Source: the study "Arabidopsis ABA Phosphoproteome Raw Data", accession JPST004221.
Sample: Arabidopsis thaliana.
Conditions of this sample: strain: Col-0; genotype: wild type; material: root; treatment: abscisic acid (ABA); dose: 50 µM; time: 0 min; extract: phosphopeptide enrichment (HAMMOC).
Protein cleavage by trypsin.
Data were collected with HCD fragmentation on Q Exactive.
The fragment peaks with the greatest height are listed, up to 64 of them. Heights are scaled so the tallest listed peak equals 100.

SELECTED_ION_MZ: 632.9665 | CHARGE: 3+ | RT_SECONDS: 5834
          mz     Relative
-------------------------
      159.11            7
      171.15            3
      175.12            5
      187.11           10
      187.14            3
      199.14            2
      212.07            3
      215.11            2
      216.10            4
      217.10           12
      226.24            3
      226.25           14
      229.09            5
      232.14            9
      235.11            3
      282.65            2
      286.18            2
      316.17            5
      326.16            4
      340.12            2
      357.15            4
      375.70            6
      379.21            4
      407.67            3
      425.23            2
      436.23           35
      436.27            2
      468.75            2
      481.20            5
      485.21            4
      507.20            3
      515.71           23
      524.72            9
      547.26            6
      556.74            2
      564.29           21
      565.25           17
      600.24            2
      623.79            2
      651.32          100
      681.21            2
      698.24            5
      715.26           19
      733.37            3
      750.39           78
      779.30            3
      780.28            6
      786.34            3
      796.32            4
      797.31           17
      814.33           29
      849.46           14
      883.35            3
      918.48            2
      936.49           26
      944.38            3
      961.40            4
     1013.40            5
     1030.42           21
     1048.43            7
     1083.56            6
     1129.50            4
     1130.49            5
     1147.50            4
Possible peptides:
  NNQQDDVFSVVSQGFGR - 99%
PTMs: none | Chemical formula: C80H121N25O29 | Error: +0.8 ppm | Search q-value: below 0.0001
Matched peaks:
m/z 651.32: y6
m/z 750.39: y7
m/z 436.23: y4
m/z 814.33: b7
m/z 936.49: y9
m/z 564.29: y5
m/z 1030.42: b9-H2O
m/z 715.26: b6
m/z 797.31: b7-NH3
m/z 849.46: y8
m/z 217.10: FS-H2O internal
m/z 187.11: SV internal
m/z 232.14: y2
m/z 159.11: SV-CO internal
m/z 1048.43: b9
m/z 547.26: y5-NH3
m/z 375.70: y7++
m/z 1083.56: y10
m/z 175.12: y1
m/z 229.09: b2
m/z 698.24: b6-NH3
m/z 326.16: y6++
m/z 1147.50: b10
m/z 357.15: b3
m/z 379.21: y3
m/z 216.10: SQ internal
m/z 796.32: b7-H2O
m/z 961.40: b8
m/z 485.21: b4
m/z 1129.50: b10-H2O
m/z 944.38: b8-NH3
m/z 235.11: FS internal
m/z 171.15: VV-CO internal
m/z 212.07: b2-NH3
m/z 733.37: y7-NH3
m/z 786.34: a7
m/z 600.24: b5
m/z 286.18: SVV internal
m/z 468.75: y9++
m/z 425.23: y8++
m/z 340.12: b3-NH3
m/z 199.14: VV internal
m/z 215.11: y2-NH3
m/z 918.48: y9-H2O
m/z 282.65: y5++